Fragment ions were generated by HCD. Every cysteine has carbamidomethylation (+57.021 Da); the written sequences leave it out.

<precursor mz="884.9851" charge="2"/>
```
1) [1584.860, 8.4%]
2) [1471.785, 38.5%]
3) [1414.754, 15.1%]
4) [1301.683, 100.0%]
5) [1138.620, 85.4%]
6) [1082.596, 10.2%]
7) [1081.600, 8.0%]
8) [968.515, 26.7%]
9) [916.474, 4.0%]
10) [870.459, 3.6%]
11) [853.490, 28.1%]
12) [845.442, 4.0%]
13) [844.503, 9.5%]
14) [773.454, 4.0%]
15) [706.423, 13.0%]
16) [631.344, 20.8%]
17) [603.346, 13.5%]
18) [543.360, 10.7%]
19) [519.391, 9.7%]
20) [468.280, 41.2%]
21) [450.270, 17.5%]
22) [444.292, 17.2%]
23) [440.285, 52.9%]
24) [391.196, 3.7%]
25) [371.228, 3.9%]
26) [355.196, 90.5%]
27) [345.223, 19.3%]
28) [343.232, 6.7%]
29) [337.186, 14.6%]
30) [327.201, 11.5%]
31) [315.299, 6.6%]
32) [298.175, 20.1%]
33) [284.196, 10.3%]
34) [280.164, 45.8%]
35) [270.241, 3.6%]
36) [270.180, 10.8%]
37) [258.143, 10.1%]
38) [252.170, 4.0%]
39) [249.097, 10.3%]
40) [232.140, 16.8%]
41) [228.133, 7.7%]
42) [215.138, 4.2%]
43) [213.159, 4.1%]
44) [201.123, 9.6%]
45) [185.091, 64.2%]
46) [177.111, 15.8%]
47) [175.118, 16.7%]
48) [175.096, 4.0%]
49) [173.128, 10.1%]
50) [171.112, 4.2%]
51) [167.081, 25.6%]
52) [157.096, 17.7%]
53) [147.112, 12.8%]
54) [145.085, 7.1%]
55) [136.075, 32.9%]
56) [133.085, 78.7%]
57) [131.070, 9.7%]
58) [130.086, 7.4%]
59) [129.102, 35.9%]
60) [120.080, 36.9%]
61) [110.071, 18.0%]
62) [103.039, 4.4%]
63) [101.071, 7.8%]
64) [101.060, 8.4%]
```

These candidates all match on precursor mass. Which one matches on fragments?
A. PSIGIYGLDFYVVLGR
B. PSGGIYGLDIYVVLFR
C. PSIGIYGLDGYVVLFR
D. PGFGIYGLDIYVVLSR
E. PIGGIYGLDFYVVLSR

The answer is PSIGIYGLDFYVVLGR, option A. b and y ions that find a matching peak: 19 for A, 3 for B, 15 for C, 1 for D and 1 for E.

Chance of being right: 99%
Peak annotations: {"y11": 1301.683, "b4": 355.196, "y10": 1138.620, "b2": 185.091, "a5": 440.285, "b3-H2O": 280.164, "b5": 468.280, "y13": 1471.785, "imm F": 120.080, "imm Y": 136.075, "y7": 853.490, "y8": 968.515, "b2-H2O": 167.081, "b6": 631.344, "b3": 298.175, "y3": 345.223, "a2": 157.096, "b5-H2O": 450.270, "y4": 444.292, "y2": 232.140, "y1": 175.118, "b4-H2O": 337.186, "a6": 603.346, "y6": 706.423, "a4": 327.201, "a3": 270.180, "y5": 543.360, "int(IGI)": 284.196, "y9 13C": 1082.596, "int(SI-CO)": 173.128, "int(SIG)": 258.143, "int(SI)": 201.123, "y14": 1584.860, "y9": 1081.600, "int(IG)": 171.112, "int(VL)": 213.159, "b9": 916.474, "int(SIGI)": 371.228, "int(GIYG)": 391.196}